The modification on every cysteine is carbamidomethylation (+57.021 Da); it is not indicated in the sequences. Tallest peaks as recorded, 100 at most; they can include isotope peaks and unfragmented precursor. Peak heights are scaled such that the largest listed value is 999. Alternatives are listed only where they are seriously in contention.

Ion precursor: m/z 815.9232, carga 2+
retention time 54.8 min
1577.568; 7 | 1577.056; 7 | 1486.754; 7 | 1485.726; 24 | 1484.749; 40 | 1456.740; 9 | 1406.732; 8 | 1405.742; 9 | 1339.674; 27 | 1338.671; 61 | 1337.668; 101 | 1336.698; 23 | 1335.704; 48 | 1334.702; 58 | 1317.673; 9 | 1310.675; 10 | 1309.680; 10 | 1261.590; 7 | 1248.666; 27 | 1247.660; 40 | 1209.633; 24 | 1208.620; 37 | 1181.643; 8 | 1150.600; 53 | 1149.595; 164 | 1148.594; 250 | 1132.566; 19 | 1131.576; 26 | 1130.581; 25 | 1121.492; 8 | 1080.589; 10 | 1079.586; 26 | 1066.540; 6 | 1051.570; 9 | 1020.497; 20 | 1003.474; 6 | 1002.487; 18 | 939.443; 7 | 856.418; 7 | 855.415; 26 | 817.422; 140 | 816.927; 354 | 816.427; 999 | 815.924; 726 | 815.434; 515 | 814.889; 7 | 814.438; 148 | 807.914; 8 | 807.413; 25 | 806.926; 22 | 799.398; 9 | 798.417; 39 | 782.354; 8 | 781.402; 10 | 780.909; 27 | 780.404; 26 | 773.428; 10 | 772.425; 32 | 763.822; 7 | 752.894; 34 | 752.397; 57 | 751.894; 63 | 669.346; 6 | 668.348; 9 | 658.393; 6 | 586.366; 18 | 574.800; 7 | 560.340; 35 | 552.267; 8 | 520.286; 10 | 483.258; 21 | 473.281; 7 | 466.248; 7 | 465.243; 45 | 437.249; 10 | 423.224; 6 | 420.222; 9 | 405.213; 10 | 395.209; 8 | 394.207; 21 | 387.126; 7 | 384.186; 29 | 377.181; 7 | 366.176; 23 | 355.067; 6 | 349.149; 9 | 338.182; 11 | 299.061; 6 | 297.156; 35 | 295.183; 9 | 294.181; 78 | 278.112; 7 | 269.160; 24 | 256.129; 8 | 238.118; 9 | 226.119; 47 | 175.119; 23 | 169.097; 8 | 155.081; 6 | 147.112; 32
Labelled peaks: y1 = 147.11; internal-GP = 155.08; internal-PA = 169.10; b3 = 226.12; internal-PAS-H2O = 238.12; internal-PAS = 256.13; a4 = 269.16; y2 = 294.18; y2 M+1 = 295.18; b4 = 297.16; b5-H2O = 366.18; b5 = 384.19; y3-H2O = 405.21; y3 = 423.22; b6-H2O = 465.24; b6-H2O M+1 = 466.25; b6 = 483.26; y4 = 552.27; y9^2 = 574.80; y13^2 = 751.89; y13^2 M+1 = 752.40; y13^2 M+2 = 752.89; y14^2 = 780.40; y14^2 M+1 = 780.91; y6 = 782.35; parent-H2O^2 = 806.93; parent-NH3^2 = 807.41; parent-NH3^2 M+1 = 807.91; parent^2 = 815.92; parent^2 M+1 = 816.43; parent^2 M+2 = 816.93; parent^2 M+3 = 817.42; b11 = 1079.59; b11 M+1 = 1080.59; y9-H2O = 1130.58; y9-NH3 = 1131.58; y9 = 1148.59; y9 M+1 = 1149.60; y9 M+2 = 1150.60; b12 = 1208.62; b12 M+1 = 1209.63; y10 = 1247.66; y10 M+1 = 1248.67; a13 = 1309.68; a13 M+1 = 1310.68; y11-NH3 = 1317.67; y11 = 1334.70; y11 M+1 = 1335.70; y11 M+2 = 1336.70; b13 = 1337.67; b13 M+1 = 1338.67; b13 M+2 = 1339.67; y12 = 1405.74; a14 = 1456.74; b14 = 1484.75
Peptide call: AGPASVPLRTEEEFK
Confidence in the match: 99%
Theoretical neutral mass: 1629.8362 Da
Backbone bonds with an ion: 11 of 14
Protein match: Protein disulfide-isomerase A3 (PDIA3, P30101)
Location: 132-146
Organism: Homo sapiens
Precursor neutral mass: 1629.832 Da

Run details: This one is from Homo sapiens. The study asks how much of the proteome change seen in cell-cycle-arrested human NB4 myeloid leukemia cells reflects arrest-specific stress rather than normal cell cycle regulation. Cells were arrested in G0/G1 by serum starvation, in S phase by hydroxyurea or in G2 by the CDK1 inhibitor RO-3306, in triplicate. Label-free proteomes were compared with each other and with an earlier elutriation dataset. Ions fragmented via HCD.